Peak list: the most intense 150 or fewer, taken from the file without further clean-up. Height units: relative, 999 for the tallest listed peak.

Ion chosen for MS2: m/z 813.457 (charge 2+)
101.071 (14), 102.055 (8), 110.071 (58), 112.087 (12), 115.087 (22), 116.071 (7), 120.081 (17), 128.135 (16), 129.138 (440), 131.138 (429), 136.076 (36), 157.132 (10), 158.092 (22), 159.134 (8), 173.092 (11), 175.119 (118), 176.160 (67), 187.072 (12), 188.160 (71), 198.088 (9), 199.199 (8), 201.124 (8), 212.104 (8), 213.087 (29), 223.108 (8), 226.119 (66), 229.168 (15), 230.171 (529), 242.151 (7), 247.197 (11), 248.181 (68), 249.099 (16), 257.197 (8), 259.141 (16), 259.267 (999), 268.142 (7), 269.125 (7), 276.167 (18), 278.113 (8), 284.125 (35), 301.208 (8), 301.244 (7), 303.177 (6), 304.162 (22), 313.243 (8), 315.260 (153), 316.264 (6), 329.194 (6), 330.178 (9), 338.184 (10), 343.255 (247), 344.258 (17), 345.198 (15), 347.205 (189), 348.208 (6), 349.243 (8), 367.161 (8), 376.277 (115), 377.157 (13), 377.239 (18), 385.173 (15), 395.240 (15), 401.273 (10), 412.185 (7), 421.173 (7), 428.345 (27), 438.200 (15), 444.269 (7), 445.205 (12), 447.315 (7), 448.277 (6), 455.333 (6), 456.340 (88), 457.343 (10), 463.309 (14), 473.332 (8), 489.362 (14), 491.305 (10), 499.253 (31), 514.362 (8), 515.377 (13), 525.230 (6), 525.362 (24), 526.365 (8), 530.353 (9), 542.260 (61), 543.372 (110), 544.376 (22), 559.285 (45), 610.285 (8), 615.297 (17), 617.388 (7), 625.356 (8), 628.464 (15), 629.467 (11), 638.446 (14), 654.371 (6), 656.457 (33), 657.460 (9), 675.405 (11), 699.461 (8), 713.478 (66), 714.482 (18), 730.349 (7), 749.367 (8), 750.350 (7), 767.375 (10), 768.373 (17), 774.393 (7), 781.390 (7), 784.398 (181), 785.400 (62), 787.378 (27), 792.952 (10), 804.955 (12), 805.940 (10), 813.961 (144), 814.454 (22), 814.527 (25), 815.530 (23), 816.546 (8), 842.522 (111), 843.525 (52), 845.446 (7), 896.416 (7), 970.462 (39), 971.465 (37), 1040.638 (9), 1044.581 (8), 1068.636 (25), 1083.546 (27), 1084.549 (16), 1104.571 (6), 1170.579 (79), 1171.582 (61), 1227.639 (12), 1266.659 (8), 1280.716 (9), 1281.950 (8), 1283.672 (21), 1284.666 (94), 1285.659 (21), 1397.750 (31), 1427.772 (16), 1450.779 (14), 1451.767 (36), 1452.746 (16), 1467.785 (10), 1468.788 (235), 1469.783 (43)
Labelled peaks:
y1 175.119
y2 276.167
y3 347.205
y5 559.285
y7 784.398
y9 970.462
y10 1083.546
y11 1170.579
y12 1283.672
b1 343.255
b2 456.340
b3 543.372
b4 656.457
b5 713.478
b6 842.522
y1-17 158.092
y2-17 259.141
y3-18 329.194
y3-17 330.178
y4-17 445.205
y5-17 542.260
y7-17 767.375
y8-17 896.416
b3-18 525.362
b4-18 638.446
a1 315.260
a2 428.345
a3 515.377
a4 628.464
a6 814.527
internal-GEP 284.125
internal-PDAT 385.173
internal-GEPQ 412.185
internal-PQPD 438.200
internal-PQPDAT 610.285
imm(Q) 101.071
imm(E) 102.055
imm(R-17) 112.087
cleaved tag 230.171
tag reporter 128.135
tag reporter 129.138
tag reporter 131.138
a1 13C 316.264
b1 13C 344.258
y3 13C 348.208
b2 13C 457.343
b3-18 13C 526.365
b3 13C 544.376
a4 13C 629.467
b4 13C 657.460
b5 13C 714.482
y7 13C 785.400
a6 13C 815.530
b6 13C 843.525
y9 13C 971.465
y10 13C 1084.549
y11 13C 1171.582
Rank 1: (tmt)-LISIGEPQPDATR
Confidence: 99%
Calculated monoisotopic mass: 1624.8987 Da; Explained intensity: 55%; Backbone bonds with an ion: 10 of 12; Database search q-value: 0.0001; Source protein: Pyruvate carboxylase (pyc, Q9KWU4); Observed mass: 1624.899 Da; Order not fixed by the main ion series: P7-Q8, P9-D10

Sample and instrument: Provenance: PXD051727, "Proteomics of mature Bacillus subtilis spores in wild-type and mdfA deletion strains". The analysed material came from Bacillus subtilis PY79. Recorded for this sample: strain: PY79; material: mature spores; extract: high pH reversed-phase peptide fraction; fraction: 3. Proteins were cut into peptides with trypsin. The data come from Orbitrap Fusion.